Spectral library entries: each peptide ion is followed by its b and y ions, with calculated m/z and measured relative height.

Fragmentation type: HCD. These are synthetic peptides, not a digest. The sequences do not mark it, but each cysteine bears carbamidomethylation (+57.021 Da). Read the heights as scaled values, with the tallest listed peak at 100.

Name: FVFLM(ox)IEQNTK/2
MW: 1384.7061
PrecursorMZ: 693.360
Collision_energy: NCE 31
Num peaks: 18
147.1128 22 y1
247.1441 100 b2
248.1605 12 y2
362.2034 18 y3
394.2125 39 b3
440.2157 12 y7 2+
490.2620 17 y4
496.7577 18 y8 2+
507.2966 6 b4
570.2919 21 y9 2+
619.3046 43 y5
654.3320 5 b5
732.3887 57 y6
767.4160 3 b6
879.4241 72 y7
992.5081 39 y8
1139.5765 46 y9
1238.6449 3 y10

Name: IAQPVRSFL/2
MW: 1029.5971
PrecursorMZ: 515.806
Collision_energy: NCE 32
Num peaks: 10
132.1019 4 y1
185.1284 11 b2
313.1870 5 b3
359.7159 6 y6 2+
522.3035 4 y4
621.3719 3 y5
718.4246 100 y6
846.4832 14 y7
899.5098 1 b8
917.5203 15 y8

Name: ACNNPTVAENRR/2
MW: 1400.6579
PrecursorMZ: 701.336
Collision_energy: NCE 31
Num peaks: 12
175.1190 91 y1
232.0750 98 b2
445.2630 68 y3
460.1609 53 b4
471.7594 100 y8 2+
528.7809 48 y9 2+
585.8024 62 y10 2+
645.3427 23 y5
665.8177 27 y11 2+
744.4111 24 y6
942.5115 55 y8
1227.5535 26 b11

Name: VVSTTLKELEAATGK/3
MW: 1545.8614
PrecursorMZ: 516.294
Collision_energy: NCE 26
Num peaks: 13
199.1441 13 b2
204.1343 1 y2
305.1819 1 y3
447.2562 2 y5
530.3058 1 y10 2+
576.2988 2 y6
580.8297 3 y11 2+
631.3535 6 y12 2+
674.8696 100 y13 2+
689.3828 1 y7
724.4037 15 y14 2+
818.4254 2 y8
946.5204 1 y9